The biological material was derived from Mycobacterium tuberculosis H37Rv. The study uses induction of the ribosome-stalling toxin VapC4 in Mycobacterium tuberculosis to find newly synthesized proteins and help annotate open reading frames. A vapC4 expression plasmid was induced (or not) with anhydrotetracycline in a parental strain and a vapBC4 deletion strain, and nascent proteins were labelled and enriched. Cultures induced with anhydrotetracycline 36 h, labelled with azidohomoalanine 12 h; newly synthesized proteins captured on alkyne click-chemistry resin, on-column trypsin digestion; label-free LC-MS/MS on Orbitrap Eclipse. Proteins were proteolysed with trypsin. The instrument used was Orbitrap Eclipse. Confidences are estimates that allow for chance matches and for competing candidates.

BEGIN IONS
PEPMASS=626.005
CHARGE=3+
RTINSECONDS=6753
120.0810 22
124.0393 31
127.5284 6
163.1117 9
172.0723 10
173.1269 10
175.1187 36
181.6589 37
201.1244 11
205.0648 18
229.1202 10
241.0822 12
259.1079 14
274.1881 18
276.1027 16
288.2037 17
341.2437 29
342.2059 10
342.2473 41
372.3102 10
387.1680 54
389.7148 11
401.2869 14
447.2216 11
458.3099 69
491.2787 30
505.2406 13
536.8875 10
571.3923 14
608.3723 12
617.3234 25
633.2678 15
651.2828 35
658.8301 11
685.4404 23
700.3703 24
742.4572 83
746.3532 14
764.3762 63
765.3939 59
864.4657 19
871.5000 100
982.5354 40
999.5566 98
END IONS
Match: GM[Oxidation]AFLDLIQEGNLGLIR
Reliability: 99%
Other contenders: none found
Formula: C83H138N22O25S
Calculated mass: 1874.9924 Da
Bond coverage: 13 of 16
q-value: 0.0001
Source protein: RNA polymerase sigma factor SigA (sigA, P9WGI1)
Location: 314-330
Taxon: Mycobacterium tuberculosis
Labelled peaks: y8 (871.5000) | y9 (999.5566) | y7 (742.4572) | y4 (458.3099) | b7 (764.3762) | y9-NH3 (982.5354) | y1 (175.1187) | b6 (651.2828) | y9-H2O²⁺ (491.2787) | b7-CH4SO (700.3703) | y6 (685.4404) | imm(F) (120.0810) | b2 (205.0648) | y2 (288.2037) | b3 (276.1027) | b6-H2O (633.2678) | b7-H2O (746.3532) | y3 (401.2869) | y5 (571.3923) | AFLD internal (447.2216) | LD-CO internal (201.1244) | LDL internal (342.2059) | LD internal (229.1202) | GN internal (172.0723)